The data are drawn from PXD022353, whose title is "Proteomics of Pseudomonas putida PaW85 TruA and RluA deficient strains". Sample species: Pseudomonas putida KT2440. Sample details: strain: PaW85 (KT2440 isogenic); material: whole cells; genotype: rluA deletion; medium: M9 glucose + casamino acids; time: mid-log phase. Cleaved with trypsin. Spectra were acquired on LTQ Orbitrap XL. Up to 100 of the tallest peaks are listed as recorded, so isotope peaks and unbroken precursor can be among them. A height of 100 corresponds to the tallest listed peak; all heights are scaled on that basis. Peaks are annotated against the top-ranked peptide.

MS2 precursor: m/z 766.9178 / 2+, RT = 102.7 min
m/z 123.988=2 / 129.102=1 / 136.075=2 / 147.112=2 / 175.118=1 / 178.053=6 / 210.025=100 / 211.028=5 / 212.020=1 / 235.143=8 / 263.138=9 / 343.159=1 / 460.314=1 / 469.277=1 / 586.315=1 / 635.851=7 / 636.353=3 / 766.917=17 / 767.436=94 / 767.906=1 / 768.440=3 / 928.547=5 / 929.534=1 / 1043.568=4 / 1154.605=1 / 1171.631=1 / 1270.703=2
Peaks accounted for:
147.11 y1 +K
460.31 y4 +LSI
928.55 y9
1043.57 y10 +D
1171.63 y11 +Q
586.32 y11 2+
1270.70 y12 +V
635.85 y12 2+
263.14 b2 +YV
129.10 y1-H2O
1154.61 y11-NH3
235.14 a2
766.92 precursor 2+
343.16 int. VQD
136.08 Imm-Y
636.35 y12 2+ iso1
Putative peptide: YVVQDGPAKDLSIK
Match probability: 90%
Mods: none
Monoisotopic mass: 1531.8246 Da
Error: -2.3 ppm
Explained intensity: 23%
Bond coverage: 6 of 13
From protein: Outer-membrane porin D (oprQ, Q88R66)